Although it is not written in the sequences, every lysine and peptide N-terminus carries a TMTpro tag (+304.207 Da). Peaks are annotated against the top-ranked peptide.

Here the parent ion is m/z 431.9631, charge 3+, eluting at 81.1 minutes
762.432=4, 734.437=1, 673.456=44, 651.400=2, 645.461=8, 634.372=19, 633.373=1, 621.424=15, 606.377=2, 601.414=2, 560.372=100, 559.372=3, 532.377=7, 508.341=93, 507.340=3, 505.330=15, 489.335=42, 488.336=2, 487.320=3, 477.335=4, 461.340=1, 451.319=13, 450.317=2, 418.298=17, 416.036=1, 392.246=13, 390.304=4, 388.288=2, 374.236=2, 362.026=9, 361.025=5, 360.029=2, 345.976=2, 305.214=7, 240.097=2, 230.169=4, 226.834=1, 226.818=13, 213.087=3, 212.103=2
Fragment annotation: cleaved tag 305.214, a1 390.304, b1 418.298, y1 451.319, a2 461.340, b2 489.335, y2 508.341, a3 532.377, b3 560.372, y3 621.424, a4 645.461, b4 673.456
Likeliest peptide: LAALIGK
Match probability: 60%
Not ruled out: IAAIIGK (35%)
The I/L forms fit the peaks equally well.
Neutral mass: 1292.867 Da

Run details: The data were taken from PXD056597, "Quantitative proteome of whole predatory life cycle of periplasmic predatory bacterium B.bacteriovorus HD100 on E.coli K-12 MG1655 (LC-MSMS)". The material is from Bdellovibrio bacteriovorus HD100. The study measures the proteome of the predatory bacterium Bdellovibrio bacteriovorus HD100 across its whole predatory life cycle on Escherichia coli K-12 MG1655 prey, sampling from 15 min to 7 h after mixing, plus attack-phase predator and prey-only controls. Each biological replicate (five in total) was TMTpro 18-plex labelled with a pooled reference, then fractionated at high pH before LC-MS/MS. Experimental condition: strain: HD100 and K-12 MG1655; material: cell pellet; genotype: wild type; medium: Ca/HEPES buffer. Enzyme used for proteolysis: trypsin. What were the spectra measured on? Orbitrap Fusion Lumos.